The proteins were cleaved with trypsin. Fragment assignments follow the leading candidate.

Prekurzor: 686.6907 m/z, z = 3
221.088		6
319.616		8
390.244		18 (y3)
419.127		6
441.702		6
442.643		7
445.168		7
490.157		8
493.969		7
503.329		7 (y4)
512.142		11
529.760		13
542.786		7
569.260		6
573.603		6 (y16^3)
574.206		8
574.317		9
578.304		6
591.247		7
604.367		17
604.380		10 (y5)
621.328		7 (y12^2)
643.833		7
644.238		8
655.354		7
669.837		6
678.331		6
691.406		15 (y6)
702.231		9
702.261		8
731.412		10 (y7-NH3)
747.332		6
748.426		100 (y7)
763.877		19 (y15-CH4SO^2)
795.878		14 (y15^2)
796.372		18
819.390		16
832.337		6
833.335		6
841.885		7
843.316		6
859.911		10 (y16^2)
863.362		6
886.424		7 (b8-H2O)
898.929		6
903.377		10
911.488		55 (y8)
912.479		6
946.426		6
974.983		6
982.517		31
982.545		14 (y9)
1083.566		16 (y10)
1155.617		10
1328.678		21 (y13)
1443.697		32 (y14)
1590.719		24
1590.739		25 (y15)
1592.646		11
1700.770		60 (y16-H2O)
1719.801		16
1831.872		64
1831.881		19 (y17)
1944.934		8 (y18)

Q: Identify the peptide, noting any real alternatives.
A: LLLQM(+15.99)DSSATAYGSTLSKR
Estimated probability: 99%